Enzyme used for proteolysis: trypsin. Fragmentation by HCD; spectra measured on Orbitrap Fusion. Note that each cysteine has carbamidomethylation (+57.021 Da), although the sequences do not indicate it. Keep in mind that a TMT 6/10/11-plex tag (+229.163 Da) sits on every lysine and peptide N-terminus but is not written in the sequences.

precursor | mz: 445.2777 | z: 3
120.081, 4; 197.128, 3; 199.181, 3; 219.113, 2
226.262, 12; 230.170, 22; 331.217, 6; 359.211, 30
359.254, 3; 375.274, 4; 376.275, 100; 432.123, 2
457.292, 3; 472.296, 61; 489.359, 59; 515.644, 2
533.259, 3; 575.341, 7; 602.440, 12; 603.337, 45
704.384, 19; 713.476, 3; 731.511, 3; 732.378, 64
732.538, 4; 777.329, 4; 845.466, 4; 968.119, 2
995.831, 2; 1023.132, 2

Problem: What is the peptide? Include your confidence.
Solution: ELMELLK (secure, 99%)

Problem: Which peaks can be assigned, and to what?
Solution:
- 230.170: whole tag
- 331.217: a1+
- 359.211: b1+
- 376.275: y1+
- 472.296: b2+
- 489.359: y2+
- 575.341: a3+
- 602.440: y3+
- 603.337: b3+
- 704.384: a4+
- 713.476: y4-H2O+
- 732.378: b4+
- 845.466: b5+

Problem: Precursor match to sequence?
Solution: Error in ppm: +1.5 (calculated m/z 445.2770).

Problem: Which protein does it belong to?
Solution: Lymphoid-specific helicase (HELLS, Q9NRZ9), residues 770 to 776.

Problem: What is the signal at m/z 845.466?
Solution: The identity of the m/z 845.466 peak is b5+: the first 5 residues (ELMEL), charge 1+.

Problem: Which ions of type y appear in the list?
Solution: y1, y2 and y3.